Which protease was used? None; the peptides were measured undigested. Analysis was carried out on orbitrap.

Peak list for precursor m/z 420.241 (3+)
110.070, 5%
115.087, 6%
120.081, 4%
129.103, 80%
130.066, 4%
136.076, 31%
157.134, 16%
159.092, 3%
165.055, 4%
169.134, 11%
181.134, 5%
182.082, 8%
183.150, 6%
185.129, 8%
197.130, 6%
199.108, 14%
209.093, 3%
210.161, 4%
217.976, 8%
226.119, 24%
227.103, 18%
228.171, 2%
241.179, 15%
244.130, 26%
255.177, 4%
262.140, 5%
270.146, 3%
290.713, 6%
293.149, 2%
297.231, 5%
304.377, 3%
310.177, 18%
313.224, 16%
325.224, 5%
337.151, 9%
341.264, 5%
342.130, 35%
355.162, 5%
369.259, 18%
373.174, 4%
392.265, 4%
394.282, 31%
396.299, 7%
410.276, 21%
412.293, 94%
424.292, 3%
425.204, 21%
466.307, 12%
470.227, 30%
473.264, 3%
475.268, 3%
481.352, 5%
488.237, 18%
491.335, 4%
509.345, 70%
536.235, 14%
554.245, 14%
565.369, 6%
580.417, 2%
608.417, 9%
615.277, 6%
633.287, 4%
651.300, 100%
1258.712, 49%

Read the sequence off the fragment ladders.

For precursor m/z 420.241 and charge 3+: neutral mass 1257.701 Da.

y ladder, read from the C-terminal end, beginning with water plus a proton (19.018):
y1 182.082: +163.064 = Y
y2 310.177: +128.095 = K
y3 425.204: +115.027 = D
y4 554.245: +129.041 = E
y5 651.300: +97.055 = P
Last y -> MH+ (whole peptide): 607.41 = a gap, left open

Series: b; read from: N-terminus; start: a proton (1.007):
b2 185.129: +184.122 = a gap that fits A + L/I (order open)
b3 313.224: +128.095 = K
b4 412.293: +99.069 = V
b5 509.345: +97.052 = P
b6 608.417: +99.072 = V

Combined: <gap 184.122>KVPVPEDKY. These steps give only the mass of each gap.

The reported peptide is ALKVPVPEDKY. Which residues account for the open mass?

The gap of 184.122 is AL, calculated 184.121.
Peptide mass: 1257.697 Da (calculated).

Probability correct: 99%
Interpreted peaks:
- 136.076: immonium Y
- 157.134: a2
- 169.134: internal VP-CO
- 182.082: y1
- 185.129: b2
- 197.130: internal VP
- 199.108: internal PE-CO
- 209.093: internal PE-H2O
- 227.103: internal PE
- 228.171: internal KV
- 244.130: internal DK
- 255.177: b5^2
- 293.149: y2-NH3
- 310.177: y2
- 313.224: b3
- 325.224: internal KVP
- 342.130: internal PED
- 355.162: internal EDK-H2O
- 373.174: internal EDK
- 394.282: b4-H2O
- 412.293: b4
- 424.292: internal KVPV
- 425.204: y3
- 470.227: internal PEDK
- 475.268: b9^2
- 481.352: a5
- 491.335: b5-H2O
- 509.345: b5
- 536.235: y4-H2O
- 554.245: y4
- 580.417: a6
- 608.417: b6
- 633.287: y5-H2O
- 651.300: y5
- 1258.712: p